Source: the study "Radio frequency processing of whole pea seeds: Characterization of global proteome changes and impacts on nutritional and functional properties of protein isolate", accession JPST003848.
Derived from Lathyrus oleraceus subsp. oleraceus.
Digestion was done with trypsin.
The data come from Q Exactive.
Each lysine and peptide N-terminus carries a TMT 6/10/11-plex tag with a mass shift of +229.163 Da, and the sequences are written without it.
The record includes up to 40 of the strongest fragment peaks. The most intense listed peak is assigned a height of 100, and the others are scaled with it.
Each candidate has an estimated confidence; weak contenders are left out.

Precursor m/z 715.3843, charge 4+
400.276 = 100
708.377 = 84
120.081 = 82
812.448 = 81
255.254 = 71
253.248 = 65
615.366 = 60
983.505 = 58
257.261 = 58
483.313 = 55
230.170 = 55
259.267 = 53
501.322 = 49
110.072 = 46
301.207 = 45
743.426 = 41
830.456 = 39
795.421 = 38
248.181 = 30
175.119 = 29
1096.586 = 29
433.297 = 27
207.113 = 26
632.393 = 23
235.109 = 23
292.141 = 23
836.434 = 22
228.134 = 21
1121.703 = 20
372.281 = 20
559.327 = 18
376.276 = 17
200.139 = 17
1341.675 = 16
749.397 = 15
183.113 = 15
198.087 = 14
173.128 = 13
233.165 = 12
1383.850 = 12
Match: AVTNQSLQVSFLNMLFQPGHIER
How sure: 0.99
Mods: only the fixed ones
Chemical formula: C125[13C]4H205N34[15N]O36S
Mass error: -1.1 ppm
Share of listed intensity explained: 67%
Cleavages seen: 12 of 22
From protein: tripeptidyl-peptidase II (KIW84_012936, A0A9D5BIU3)
Residues: 704-726
Precursor neutral mass: 2857.508 Da
Residues whose order the peaks leave open: L7-L12, N13-M14, P18-E22
Ion assignments: {"400.276": "b2", "708.377": "y6", "120.081": "Imm-F", "812.448": "b6-H2O", "615.366": "b4", "983.505": "y8", "483.313": "b3-H2O", "230.170": "cleaved tag", "501.322": "b3", "110.072": "Imm-H", "301.207": "b1", "743.426": "b5", "830.456": "b6", "175.119": "y1", "1096.586": "y9", "207.113": "internal SF-CO", "235.109": "internal SF", "292.141": "internal PGH", "836.434": "y7", "228.134": "internal QV", "372.281": "a2", "200.139": "internal QV-CO", "1341.675": "y11"}